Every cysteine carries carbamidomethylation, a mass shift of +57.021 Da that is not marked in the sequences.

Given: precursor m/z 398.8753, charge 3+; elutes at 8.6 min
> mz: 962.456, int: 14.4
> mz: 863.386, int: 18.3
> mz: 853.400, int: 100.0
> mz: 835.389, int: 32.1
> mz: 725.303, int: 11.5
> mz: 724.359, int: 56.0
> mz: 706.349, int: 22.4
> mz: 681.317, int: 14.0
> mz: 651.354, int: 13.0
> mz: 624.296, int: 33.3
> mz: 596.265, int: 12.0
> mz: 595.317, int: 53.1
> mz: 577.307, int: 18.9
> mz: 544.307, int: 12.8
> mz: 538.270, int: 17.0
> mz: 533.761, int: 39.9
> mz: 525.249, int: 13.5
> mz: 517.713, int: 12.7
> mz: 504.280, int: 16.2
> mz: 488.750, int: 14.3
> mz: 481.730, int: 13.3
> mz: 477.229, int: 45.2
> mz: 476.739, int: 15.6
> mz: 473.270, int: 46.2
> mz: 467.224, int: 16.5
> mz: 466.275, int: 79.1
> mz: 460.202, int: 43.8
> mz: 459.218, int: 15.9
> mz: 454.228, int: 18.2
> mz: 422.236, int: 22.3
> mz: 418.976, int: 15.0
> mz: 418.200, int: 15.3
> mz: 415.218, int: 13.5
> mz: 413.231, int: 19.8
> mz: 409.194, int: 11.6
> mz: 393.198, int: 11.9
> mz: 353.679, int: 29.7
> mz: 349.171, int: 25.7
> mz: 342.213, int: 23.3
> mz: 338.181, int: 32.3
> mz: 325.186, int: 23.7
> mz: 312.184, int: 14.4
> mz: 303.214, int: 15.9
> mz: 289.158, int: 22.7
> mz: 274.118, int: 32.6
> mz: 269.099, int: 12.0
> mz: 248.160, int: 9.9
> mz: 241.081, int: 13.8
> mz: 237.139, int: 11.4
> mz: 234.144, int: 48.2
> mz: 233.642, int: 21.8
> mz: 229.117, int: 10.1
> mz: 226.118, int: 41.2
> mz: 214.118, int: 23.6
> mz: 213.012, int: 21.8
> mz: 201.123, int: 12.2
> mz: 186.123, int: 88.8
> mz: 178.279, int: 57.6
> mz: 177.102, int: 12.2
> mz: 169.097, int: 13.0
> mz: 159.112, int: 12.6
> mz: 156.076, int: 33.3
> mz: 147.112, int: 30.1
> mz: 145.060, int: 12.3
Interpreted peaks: 147.112 = y1 +K | 303.214 = y2 +R | 466.275 = y3 +Y | 233.642 = y3^2 | 595.317 = y4 +E | 724.359 = y5 +E | 853.400 = y6 +E | 476.739 = y7^2 +V | 533.761 = y8^2 +N | 342.213 = b3 +KNV | 577.307 = y4-H2O | 289.158 = y4-H2O^2 | 706.349 = y5-H2O | 353.679 = y5-H2O^2 | 835.389 = y6-H2O | 418.200 = y6-H2O^2 | 525.249 = y8-NH3^2 | 226.118 = b2-NH3 | 325.186 = b3-NH3 | 454.228 = b4-NH3 | 393.198 = parent-NH3^3 | 186.123 = int(NV-CO) | 201.123 = int(VE-CO) | 214.118 = int(NV) | 229.117 = int(VE)
Sequence: KNVEEEYRK (very strong, 99%)
Mass error: +0.0 ppm; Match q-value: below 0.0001

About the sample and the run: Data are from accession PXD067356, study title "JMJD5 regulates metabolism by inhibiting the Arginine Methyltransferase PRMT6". Organisms in this study: Homo sapiens and Mus musculus. Sample conditions: genotype: JMJD5 wild type. Digestion was done with trypsin. The peptide ions were fragmented by HCD; the mass spectrometer was Orbitrap Fusion Lumos.